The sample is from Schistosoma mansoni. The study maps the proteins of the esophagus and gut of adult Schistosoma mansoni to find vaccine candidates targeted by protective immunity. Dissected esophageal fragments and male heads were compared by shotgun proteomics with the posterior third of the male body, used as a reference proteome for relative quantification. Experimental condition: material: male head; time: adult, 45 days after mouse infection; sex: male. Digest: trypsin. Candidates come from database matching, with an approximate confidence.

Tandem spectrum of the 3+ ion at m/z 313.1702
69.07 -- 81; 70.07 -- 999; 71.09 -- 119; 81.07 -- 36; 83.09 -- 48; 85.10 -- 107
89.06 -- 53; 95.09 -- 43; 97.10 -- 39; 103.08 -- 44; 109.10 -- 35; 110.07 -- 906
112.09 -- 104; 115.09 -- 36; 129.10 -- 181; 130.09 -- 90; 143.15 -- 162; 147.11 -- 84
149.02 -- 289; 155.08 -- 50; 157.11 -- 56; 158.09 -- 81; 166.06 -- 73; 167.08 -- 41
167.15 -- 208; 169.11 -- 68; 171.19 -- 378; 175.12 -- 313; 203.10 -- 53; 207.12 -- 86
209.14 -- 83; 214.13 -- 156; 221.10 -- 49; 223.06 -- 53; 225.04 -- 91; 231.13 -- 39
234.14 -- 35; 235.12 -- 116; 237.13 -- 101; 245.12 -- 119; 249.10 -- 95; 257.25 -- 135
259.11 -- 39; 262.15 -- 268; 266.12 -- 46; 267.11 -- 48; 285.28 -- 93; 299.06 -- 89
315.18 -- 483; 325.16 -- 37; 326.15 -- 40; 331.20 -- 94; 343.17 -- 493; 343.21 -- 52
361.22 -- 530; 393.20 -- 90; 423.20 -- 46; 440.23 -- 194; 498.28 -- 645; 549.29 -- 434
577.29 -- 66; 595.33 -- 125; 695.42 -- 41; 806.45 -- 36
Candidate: RGEPHVSR (99%)
Mods: none
Formula: C38H64N16O12
Theoretical neutral mass: 936.4890 Da
Precursor error: -0.2 ppm
Backbone bonds with an ion: 6 of 7
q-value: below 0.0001
Protein match: Serine/threonine-protein phosphatase (C1LZY9)
Peaks accounted for: y1 (175.12), y2 (262.15), y3 (361.22), y4 (498.28), y5 (595.33), b2 (214.13), b3 (343.17), b4 (440.23), b5 (577.29), y1-H2O (157.11), y1-NH3 (158.09), y2-NH3 (245.12), y3-H2O (343.21), b3-H2O (325.16), b3-NH3 (326.15), b4-NH3 (423.20), a3 (315.18), a5 (549.29), internal PH-CO (207.12), internal HV-CO (209.14), internal PH (235.12), internal HV (237.13), Imm-P (70.07), Imm-H (110.07), Imm-R-NH3 (112.09)